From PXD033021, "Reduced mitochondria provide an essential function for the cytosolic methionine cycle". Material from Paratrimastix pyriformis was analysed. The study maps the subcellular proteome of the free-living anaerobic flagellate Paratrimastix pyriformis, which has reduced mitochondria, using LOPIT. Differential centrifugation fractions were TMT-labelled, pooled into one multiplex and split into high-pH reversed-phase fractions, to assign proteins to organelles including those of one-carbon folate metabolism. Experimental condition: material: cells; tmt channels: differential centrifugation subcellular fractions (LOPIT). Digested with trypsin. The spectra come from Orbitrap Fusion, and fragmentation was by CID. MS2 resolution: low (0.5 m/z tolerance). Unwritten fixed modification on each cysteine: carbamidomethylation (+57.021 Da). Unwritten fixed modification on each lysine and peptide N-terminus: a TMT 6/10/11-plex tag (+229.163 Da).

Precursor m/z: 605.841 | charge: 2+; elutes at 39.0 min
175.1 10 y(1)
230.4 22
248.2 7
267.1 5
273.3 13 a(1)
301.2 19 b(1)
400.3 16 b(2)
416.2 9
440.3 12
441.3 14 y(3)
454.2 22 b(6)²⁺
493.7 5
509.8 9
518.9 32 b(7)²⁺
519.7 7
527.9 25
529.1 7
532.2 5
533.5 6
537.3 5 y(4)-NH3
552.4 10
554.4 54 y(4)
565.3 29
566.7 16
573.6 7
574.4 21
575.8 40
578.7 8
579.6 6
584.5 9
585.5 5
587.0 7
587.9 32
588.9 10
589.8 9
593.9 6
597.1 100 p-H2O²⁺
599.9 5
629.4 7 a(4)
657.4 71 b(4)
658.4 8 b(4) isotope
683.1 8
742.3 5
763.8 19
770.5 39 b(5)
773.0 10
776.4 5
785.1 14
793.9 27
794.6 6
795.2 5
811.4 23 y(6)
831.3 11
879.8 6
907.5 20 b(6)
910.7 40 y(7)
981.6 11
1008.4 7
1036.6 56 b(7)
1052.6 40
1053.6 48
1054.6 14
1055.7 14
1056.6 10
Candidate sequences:
  AVQELHER (99%)
Formula: C49[13C]4H88N15[15N]O16 | Intensity explained: 48% | Bond coverage: 6 of 7 | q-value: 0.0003 | Protein match: Inositol 1 (PAPYR_211, A0ABQ8UZI5) | Location: 3448-3455 | Species: Paratrimastix pyriformis | Observed mass: 1209.667 Da | Order taken from the database: Q3-E4